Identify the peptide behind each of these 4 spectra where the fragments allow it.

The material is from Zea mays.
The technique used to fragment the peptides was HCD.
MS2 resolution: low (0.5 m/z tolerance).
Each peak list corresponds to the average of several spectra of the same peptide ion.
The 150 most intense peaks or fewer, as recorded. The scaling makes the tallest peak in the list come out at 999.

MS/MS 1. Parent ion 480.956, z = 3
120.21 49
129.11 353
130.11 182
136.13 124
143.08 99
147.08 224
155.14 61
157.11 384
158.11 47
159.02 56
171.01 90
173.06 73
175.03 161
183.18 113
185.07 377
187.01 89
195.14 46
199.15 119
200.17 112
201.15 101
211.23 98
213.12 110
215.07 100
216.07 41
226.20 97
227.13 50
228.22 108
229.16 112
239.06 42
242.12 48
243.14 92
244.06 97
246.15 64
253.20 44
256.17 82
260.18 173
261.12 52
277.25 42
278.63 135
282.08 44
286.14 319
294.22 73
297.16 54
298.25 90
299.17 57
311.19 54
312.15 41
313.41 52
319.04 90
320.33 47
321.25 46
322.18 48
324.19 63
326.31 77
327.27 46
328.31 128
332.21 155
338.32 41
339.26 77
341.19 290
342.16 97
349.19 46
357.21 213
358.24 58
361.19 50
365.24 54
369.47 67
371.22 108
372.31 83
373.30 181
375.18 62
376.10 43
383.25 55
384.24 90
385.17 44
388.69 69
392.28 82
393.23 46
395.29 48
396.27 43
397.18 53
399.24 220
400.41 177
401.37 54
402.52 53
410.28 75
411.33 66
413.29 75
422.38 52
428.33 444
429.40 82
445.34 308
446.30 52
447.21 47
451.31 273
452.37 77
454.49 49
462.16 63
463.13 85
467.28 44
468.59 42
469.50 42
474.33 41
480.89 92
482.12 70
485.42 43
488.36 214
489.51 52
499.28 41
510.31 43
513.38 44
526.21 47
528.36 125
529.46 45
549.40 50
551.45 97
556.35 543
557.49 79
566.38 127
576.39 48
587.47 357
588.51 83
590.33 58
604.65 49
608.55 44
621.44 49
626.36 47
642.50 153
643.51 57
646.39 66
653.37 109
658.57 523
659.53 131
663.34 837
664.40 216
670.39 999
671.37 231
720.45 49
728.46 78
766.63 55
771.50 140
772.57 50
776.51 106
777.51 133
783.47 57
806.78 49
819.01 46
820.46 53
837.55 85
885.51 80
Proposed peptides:
- RVTAQNLAVDLLK [99%]
Formula: C63H113N19O19 | Theoretical neutral mass: 1439.8460 Da | Matched intensity: 34%
Annotated peaks:
129.11: a1 or y1-H2O
147.08: y1
228.22: a2
256.17: b2
260.18: y2
339.26: b3-H2O
357.21: b3
358.24: b3 isotope
373.30: y3
392.28: b7(2+)
410.28: b4-H2O
428.33: b4
429.40: b4 isotope
488.36: y4
489.51: y4 isotope
528.36: a5
556.35: b5
557.49: b5 isotope
587.47: y5
588.51: y5 isotope
658.57: y6
659.53: y6 isotope
670.39: b6
671.37: b6 isotope
771.50: y7
772.57: y7 isotope
783.47: b7
885.51: y8

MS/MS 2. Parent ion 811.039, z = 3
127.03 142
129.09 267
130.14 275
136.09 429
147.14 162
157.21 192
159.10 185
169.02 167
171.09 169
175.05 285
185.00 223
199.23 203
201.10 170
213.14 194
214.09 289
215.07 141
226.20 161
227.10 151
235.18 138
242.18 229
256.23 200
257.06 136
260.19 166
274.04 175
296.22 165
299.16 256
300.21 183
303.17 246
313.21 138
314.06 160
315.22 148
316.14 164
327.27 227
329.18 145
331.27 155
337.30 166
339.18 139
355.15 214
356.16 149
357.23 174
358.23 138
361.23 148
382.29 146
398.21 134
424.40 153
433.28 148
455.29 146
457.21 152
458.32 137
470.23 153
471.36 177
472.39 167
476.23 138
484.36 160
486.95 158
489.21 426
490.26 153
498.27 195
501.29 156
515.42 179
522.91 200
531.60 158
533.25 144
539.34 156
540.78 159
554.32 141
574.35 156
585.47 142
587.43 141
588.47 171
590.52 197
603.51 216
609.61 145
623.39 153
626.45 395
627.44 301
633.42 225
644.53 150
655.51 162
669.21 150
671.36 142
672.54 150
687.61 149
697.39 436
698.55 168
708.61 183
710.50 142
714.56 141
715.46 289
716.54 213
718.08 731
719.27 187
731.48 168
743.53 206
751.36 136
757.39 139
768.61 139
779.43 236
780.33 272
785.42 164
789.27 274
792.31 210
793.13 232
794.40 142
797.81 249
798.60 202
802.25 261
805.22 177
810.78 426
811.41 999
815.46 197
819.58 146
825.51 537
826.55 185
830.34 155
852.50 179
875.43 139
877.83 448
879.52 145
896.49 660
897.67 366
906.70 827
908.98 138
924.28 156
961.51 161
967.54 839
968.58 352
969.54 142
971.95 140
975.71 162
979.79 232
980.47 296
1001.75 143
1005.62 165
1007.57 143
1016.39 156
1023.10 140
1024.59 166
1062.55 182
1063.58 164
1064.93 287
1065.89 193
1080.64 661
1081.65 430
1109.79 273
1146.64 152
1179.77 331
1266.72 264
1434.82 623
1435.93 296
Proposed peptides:
- VNN(deam)GSFGC(cam)C(cam)PASVLAAQAHWQR [95%]
Formula: C103H155N33O32S2 | Theoretical neutral mass: 2430.0957 Da | Matched intensity: 34%
Annotated peaks:
157.21: y1-H2O
159.10: Imm-W
175.05: y1
214.09: b2
303.17: y2
329.18: b3
489.21: y3
490.26: y3 isotope
626.45: y4
697.39: y5
698.55: y5 isotope
718.08: y13(2+)
768.61: b15(2+)
825.51: y6
826.55: y6 isotope
877.83: y15(2+)
879.52: y7-NH3
896.49: y7
897.67: y7 isotope
906.70: y16(2+)
967.54: y8
968.58: y8 isotope
971.95: b19(2+)
1064.93: b20(2+)
1080.64: y9
1081.65: y9 isotope
1109.79: y20(2+)
1179.77: y10
1266.72: y11
1434.82: y13
1435.93: y13 isotope

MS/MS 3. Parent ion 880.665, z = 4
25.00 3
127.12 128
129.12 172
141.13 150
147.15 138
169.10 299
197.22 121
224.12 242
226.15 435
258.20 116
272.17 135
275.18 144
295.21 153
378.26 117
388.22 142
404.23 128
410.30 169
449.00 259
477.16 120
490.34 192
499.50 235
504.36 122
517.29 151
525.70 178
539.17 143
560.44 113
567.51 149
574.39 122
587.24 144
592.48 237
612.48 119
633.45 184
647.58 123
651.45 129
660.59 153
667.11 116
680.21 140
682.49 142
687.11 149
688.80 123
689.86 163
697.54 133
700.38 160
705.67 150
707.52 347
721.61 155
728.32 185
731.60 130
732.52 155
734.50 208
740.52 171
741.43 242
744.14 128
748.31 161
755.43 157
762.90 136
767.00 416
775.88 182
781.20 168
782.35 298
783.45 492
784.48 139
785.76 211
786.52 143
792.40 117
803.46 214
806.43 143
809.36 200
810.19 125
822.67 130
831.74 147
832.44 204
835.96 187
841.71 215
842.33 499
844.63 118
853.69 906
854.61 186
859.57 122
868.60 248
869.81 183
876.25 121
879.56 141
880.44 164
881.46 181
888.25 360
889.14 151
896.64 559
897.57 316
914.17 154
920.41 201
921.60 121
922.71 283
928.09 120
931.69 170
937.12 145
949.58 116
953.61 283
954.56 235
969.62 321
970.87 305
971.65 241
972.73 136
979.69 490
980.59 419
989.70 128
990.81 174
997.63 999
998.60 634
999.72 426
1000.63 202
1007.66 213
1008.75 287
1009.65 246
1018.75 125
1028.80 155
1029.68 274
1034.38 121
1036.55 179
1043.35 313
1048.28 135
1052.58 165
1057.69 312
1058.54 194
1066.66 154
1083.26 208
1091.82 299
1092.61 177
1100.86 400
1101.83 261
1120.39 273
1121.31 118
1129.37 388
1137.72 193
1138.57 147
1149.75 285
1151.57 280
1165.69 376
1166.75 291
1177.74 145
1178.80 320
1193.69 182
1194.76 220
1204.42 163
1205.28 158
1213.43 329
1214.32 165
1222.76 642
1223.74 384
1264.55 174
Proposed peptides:
- TDVDRPVITPAGPSGPSS(ph)PQSEAGESNVFRQEK [80%]
- TDVDRPVITPAGPSGPSSPQS(ph)EAGESNVFRQEK [10%]
- TDVDRPVITPAGPSGPS(ph)SPQSEAGESNVFRQEK [5%]
- TDVDRPVITPAGPS(ph)GPSSPQSEAGESNVFRQEK [5%]
The doubt is over which residue is modified.
Annotated peaks under the best match:
147.15: y1
258.20: y2-H2O
404.23: y3
449.00: b8(2+)
499.50: b9(2+)
560.44: y4
660.59: b13(2+)
707.52: y5
767.00: y21(3+)
781.20: b16(2+)
783.45: b7
784.48: b7 isotope
853.69: y15(2+)
888.25: y16-H3PO4(2+)
896.64: b8
897.57: b8 isotope
937.12: y16(2+)
997.63: b9
998.60: b9 isotope
1007.66: y8
1057.69: y19(2+)
1100.86: y21-H3PO4(2+) or y20(2+)
1149.75: y21(2+)
1165.69: b11
1166.75: b11 isotope
1193.69: y10
1213.43: y23(2+) or y24-H3PO4(2+)
1222.76: b12
1223.74: b12 isotope

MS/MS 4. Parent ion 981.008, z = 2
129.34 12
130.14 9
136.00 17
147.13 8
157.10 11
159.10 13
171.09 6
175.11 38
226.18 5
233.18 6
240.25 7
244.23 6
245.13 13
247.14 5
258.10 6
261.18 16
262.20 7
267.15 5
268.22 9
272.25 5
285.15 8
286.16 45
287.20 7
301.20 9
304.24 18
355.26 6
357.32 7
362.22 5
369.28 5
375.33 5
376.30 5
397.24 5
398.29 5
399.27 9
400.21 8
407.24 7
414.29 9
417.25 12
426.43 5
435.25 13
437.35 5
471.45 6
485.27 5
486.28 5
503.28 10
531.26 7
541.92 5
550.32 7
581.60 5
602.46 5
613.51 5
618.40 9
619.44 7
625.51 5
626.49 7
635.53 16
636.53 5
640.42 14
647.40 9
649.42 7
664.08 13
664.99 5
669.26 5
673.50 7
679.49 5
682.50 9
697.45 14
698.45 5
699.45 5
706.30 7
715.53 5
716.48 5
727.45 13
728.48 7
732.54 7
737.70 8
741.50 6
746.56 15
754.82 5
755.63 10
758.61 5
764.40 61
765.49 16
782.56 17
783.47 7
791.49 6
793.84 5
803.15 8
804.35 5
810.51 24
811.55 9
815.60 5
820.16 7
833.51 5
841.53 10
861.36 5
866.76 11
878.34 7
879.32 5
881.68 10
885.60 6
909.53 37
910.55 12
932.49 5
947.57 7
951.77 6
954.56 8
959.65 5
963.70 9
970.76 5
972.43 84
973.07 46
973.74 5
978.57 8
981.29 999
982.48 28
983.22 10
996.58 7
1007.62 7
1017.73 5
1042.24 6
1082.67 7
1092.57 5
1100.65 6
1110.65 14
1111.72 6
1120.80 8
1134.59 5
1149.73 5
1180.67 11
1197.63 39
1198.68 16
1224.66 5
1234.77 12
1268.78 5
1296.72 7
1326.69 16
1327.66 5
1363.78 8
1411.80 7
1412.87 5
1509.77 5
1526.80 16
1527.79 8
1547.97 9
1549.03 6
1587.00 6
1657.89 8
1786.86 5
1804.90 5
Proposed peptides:
- RQEAIENLGADEFLISR [99%]
Formula: C84H137N25O29 | Theoretical neutral mass: 1960.0014 Da | Matched intensity: 21%
Annotated peaks:
157.10: y1-H2O
175.11: y1
244.23: y2-H2O
245.13: y2-NH3
262.20: y2
267.15: b2-H2O
268.22: b2-NH3
285.15: b2
357.32: y3-H2O
375.33: y3
397.24: b3-NH3
414.29: b3
485.27: b4
635.53: y5
636.53: y5 isotope
664.08: b12(2+)
682.50: y12(2+)
727.45: b6
728.48: b6 isotope
746.56: y6-H2O
764.40: y6
765.49: y6 isotope
841.53: b7
932.49: y8-H2O
954.56: b8
972.43: precursor-H2O(2+)
1007.62: y9
1082.67: b10
1180.67: b11-NH3
1197.63: b11
1198.68: b11 isotope
1234.77: y11
1326.69: b12
1327.66: b12 isotope
1363.78: y12
1547.97: y14
1549.03: y14 isotope
1804.90: y16